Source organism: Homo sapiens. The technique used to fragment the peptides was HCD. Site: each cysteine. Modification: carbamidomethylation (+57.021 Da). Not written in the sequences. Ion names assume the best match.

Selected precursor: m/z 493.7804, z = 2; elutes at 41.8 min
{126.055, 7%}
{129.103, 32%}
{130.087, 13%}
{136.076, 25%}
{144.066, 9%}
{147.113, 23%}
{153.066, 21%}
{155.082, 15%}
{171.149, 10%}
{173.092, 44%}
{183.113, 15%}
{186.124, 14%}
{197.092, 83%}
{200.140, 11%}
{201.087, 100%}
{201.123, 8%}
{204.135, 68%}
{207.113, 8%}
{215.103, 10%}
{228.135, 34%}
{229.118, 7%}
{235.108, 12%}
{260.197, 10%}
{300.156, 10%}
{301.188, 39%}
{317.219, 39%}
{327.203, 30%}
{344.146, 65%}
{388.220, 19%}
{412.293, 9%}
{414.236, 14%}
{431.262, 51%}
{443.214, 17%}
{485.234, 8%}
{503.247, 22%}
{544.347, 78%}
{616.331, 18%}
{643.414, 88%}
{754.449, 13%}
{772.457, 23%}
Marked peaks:
mz,ion
147.113,y1
204.135,y2
317.219,y3
431.262,y4
544.347,y5
643.414,y6
772.457,y7
144.066,b1
215.103,b2
344.146,b3
443.214,b4
129.103,y1-H2O
130.087,y1-NH3
186.124,y2-H2O
414.236,y4-NH3
754.449,y7-H2O
197.092,b2-H2O
173.092,int AE-CO
200.140,int LN-CO
201.087,int AE
201.123,int EV-CO
228.135,int LN
229.118,int EV
300.156,int AEV
327.203,int VLN
Proposed peptide: (+42.01)-TAEVLNIGK, 0.99
PTMs: acetylation on the N-terminus
Theoretical neutral mass: 985.5444 Da
Share of listed intensity explained: 79%
Organism: Homo sapiens
Stretches of unproven order: none